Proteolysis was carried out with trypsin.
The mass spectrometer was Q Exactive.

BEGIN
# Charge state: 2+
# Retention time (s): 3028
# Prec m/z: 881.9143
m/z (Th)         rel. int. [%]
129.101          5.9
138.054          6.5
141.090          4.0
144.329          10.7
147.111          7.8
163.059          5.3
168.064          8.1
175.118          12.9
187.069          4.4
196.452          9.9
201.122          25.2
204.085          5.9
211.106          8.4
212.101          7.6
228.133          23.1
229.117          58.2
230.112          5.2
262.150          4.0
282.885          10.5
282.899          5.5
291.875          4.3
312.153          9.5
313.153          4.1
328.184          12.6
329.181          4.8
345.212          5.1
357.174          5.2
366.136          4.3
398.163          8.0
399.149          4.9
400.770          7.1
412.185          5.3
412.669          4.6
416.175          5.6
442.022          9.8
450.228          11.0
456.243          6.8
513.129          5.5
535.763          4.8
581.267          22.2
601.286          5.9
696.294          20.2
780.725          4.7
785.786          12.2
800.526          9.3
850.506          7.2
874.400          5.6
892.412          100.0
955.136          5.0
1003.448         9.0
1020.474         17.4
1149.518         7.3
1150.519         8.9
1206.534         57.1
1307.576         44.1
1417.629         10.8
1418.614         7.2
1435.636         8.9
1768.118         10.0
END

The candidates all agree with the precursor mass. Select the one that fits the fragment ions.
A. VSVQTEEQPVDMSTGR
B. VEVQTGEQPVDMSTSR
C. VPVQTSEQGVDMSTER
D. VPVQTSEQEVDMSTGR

Result: B, VEVQTGEQPVDMSTSR. Matches (b and y ions) = 1 for A, 14 for B, 1 for C and 1 for D.

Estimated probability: 0.99
Annotated peaks: y1 175.118, y2 262.150, y4 450.228, y5 581.267, y6 696.294, y8 892.412, y9 1020.474, y10 1149.518, y11 1206.534, y12 1307.576, y13 1435.636, b2 229.117, b3 328.184, b4 456.243, y8-H2O 874.400, y9-NH3 1003.448, y13-H2O 1417.629, y13-NH3 1418.614, b2-H2O 211.106, a2 201.122, internal GE 187.069, internal QT-H2O 212.101, internal VQ 228.133, internal QT 230.112, internal PVD 312.153, internal VQT 329.181, internal EVQ 357.174, internal QTGE 416.175, y10 13C 1150.519